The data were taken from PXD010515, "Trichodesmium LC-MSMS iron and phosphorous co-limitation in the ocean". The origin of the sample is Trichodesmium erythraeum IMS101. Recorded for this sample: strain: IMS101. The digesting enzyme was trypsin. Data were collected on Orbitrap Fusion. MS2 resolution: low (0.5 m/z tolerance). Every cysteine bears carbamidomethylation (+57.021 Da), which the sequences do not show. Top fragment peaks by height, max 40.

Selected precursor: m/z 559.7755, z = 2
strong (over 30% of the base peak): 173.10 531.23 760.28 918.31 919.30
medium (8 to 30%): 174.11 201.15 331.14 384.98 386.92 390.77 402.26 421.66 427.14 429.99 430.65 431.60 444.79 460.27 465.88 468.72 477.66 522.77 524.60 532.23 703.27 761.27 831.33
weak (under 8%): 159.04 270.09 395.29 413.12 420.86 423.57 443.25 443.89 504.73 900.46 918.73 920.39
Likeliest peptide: TVSAGGDAEVGR
Confidence: very strong
Theoretical neutral mass: 1117.5364 Da
Error: +0.1 ppm
Bond coverage: 7 of 11
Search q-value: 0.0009
From protein: Chaperonin GroEL 1 (groEL1, Q119S1)
Position in protein: 147-158
Species: Trichodesmium erythraeum
Neutral mass: 1117.536 Da
Specificity: one end was not made by the enzyme
What each peak is:
* 173.10 = a2
* 201.15 = b2
* 270.09 = b3-H2O
* 331.14 = y3
* 443.25 = y4-NH3
* 460.27 = y4
* 531.23 = y5
* 532.23 = y5 iso1
* 703.27 = y7
* 760.28 = y8
* 761.27 = y8 iso1
* 831.33 = y9
* 900.46 = y10-H2O
* 918.31 = y10